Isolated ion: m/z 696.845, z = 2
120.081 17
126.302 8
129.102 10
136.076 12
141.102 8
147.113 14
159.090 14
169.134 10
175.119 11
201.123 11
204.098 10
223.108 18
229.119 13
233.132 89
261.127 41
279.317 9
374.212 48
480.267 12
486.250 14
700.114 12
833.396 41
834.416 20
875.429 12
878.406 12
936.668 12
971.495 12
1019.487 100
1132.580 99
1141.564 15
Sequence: M[Oxidation]ILWSQNELDK (confidence 90%)
Intensity explained: 70%
Measured neutral mass: 1391.675 Da
Residues whose order the peaks leave open: M1-I2, S5-D10
Peak identities:
120.081 17 ?
126.302 8 ?
129.102 10 y_1-H2O
136.076 12 ?
141.102 8 ?
147.113 14 y_1
159.090 14 immonium W
169.134 10 ?
175.119 11 ?
201.123 11 int(LD-CO)
204.098 10 ?
223.108 18 ?
229.119 13 int(LD)
233.132 89 a_2
261.127 41 b_2
279.317 9 ?
374.212 48 b_3
480.267 12 ?
486.250 14 y_4-H2O
700.114 12 ?
833.396 41 y_7
834.416 20 ?
875.429 12 ?
878.406 12 ?
936.668 12 ?
971.495 12 ?
1019.487 100 y_8
1132.580 99 y_9
1141.564 15 ?

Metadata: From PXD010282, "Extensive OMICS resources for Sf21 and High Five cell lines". The study covers Spodoptera frugiperda and Trichoplusia ni. Sample details: strain: High Five; material: cells; extract: tryptic peptides, high pH reversed-phase prefractionated; method: MaxQuant Andromeda peak list, HCD FTMS. Digestion of the proteins employed trypsin. Fragment m/z values are singly charged equivalents where a charge could be assigned, and as recorded otherwise.